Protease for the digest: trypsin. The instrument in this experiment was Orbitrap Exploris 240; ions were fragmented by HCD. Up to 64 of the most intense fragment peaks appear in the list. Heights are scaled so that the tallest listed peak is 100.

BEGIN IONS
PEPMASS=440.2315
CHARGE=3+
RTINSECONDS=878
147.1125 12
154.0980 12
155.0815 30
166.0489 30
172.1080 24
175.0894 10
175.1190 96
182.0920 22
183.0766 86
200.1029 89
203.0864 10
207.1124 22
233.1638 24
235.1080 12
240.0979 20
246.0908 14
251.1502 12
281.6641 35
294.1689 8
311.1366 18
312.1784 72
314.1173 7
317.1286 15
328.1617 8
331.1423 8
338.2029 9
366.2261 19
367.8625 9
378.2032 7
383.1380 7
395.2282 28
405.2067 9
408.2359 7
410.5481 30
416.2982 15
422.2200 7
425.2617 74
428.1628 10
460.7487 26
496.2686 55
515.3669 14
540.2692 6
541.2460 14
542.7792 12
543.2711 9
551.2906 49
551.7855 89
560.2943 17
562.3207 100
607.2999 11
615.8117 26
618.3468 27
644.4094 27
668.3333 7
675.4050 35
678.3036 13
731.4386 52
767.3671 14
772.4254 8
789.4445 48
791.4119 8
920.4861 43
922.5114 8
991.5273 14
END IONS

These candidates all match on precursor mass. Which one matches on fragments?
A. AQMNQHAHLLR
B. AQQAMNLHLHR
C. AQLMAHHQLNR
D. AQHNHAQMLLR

The answer is AQQAMNLHLHR, option B.

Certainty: high, 99%
Peak annotations:
y1: 175.1190
y2: 312.1784
y3: 425.2617
y4: 562.3207
y4^2+: 281.6641
y5: 675.4050
y5^2+: 338.2029
y6: 789.4445
y6^2+: 395.2282
y7: 920.4861
y7^2+: 460.7487
y8: 991.5273
y8^2+: 496.2686
y9^2+: 560.2943
b2: 200.1029
b3: 328.1617
y2-18: 294.1689
y3-17: 408.2359
y6-17: 772.4254
y9-17^2+: 551.7855
y10-17^2+: 615.8117
b2-18: 182.0920
b2-17: 183.0766
b3-17: 311.1366
a2: 172.1080
internal AM-28: 175.0894
internal AM: 203.0864
internal MN: 246.0908
internal LH: 251.1502
internal AMN: 317.1286
internal QAM: 331.1423